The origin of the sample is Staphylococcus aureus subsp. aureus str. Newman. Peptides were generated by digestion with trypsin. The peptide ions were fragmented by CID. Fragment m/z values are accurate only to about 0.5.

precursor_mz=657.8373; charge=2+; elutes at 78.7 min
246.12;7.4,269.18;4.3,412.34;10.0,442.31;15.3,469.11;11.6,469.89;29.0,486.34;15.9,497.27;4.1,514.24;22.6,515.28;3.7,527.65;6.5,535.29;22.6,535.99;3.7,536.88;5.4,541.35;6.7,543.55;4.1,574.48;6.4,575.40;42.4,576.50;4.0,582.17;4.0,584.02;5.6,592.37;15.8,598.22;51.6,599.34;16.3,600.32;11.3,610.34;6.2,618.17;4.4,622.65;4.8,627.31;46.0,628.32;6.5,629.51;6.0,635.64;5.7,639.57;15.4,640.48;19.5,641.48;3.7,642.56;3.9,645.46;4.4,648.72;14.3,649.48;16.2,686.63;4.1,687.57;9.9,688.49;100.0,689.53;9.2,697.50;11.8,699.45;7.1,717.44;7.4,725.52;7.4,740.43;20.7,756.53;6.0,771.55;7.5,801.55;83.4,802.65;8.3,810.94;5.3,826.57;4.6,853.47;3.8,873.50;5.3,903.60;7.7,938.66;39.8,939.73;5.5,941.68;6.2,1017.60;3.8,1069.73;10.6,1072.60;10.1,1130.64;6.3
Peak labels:
412.34  y3 +NLR(+10)
575.40  y4 +Y
688.49  y5 +L
801.55  y6 +I
938.66  y7 +H
469.89  y7^2
1069.73  y8 +M
535.29  y8^2
592.37  y9^2 +N
246.12  b2 +MN
514.24  b4 +MH
627.31  b5 +I
740.43  b6 +L
903.60  b7 +Y
1017.60  b8 +N
1130.64  b9 +L
497.27  b4-NH3
610.34  b5-NH3
486.34  a4
648.72  p-H2O^2
515.28  b4 13C
576.50  y4 13C
628.32  b5 13C
689.53  y5 13C
802.65  y6 13C
939.73  y7 13C
Sequence: MNMHILYNLR(+10) (99%)
Modifications: a heavy SILAC label on R10
Elemental formula: C51[13C]6H93N13[15N]4O14S2
Monoisotopic mass: 1313.6612 Da
Precursor error: -0.9 ppm
Explained intensity: 62%
Cleavages seen: 9 of 9
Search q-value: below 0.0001
Protein: Uncharacterized protein (NWMN_0365, A0A0H3K6X7)
Neutral mass: 1313.660 Da
Residues whose order the peaks leave open: none